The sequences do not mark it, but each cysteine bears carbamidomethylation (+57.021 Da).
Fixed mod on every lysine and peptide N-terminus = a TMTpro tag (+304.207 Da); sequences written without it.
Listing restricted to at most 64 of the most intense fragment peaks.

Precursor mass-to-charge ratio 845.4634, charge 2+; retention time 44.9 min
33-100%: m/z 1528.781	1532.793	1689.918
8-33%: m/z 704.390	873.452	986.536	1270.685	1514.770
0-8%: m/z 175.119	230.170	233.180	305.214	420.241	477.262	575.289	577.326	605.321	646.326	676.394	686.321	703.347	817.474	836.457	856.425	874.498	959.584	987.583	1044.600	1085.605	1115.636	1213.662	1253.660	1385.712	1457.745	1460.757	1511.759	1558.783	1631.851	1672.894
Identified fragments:
175.12	y1
575.29	y5
646.33	y6
703.35	y7
873.45	y9
986.54	y10
1085.61	y11
1213.66	y12
1270.69	y13
420.24	b1
477.26	b2
605.32	b3
704.39	b4
817.47	b5
874.50	b6
987.58	b7
1044.60	b8
1115.64	b9
686.32	y7-NH3
856.43	y9-NH3
1253.66	y13-NH3
577.33	a3
676.39	a4
959.58	a7
836.46	p-H2O^2+
1689.92	p
305.21	intact tag
Peptide candidates:
- DGQVIGIGAGQQSR (confidence 99%)
Molecular formula: C64[13C]7H121N21[15N]2O24; Error: -0.5 ppm; From protein: Bifunctional purine biosynthesis protein ATIC (Atic, O35567); Residues: 438-451; Species: Rattus norvegicus; Order not fixed by the main ion series: G10-S13

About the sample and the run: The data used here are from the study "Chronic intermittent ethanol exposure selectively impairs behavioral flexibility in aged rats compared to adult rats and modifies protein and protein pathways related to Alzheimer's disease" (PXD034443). The origin of the sample is Rattus norvegicus. Sample details: material: hippocampus; time: aged (70 weeks old at start); tmt mix: ethanol gavage and water gavage rats; fraction: 22. Proteins were cut into peptides with trypsin. Note that the instrument was Q Exactive HF.